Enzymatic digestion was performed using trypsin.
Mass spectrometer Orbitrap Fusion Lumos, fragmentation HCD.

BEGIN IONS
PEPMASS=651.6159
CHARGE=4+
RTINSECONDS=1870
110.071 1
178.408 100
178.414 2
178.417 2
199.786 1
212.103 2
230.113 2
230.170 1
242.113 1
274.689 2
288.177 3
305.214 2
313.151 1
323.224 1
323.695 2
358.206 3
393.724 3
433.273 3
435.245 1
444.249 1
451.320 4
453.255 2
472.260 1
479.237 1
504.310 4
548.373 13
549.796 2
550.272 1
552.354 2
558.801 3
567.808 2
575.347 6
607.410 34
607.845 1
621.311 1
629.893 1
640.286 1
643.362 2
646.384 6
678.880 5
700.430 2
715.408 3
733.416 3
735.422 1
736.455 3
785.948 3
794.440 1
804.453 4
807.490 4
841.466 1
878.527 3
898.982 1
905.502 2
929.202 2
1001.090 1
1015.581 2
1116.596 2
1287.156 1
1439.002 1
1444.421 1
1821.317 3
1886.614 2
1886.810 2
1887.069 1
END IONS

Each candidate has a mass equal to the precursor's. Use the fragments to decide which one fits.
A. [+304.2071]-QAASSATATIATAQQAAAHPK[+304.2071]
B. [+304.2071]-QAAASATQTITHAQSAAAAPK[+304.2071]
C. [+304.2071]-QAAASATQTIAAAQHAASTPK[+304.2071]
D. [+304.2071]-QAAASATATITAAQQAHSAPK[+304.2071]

The answer is C. A count of matched b and y ions gives 6 for A, 13 for B, 20 for C and 10 for D.

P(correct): 0.99
Assigned peaks: y1 (451.320), y2 (548.373), y2(2+) (274.689), y4 (736.455), y5 (807.490), y6 (878.527), y7 (1015.581), y9(2+) (607.845), y10(2+) (643.362), y11(2+) (678.880), y12(2+) (735.422), y13(2+) (785.948), b1 (433.273), b2 (504.310), b3 (575.347), b4 (646.384), b5 (733.416), b6 (804.453), b7 (905.502), b16(2+) (898.982), y14-NH3(2+) (841.466), b5-H2O (715.408), b9-H2O (1116.596), int(AAS-H2O) (212.103), int(AAS) (230.113), Imm-H (110.071), whole tag (305.214)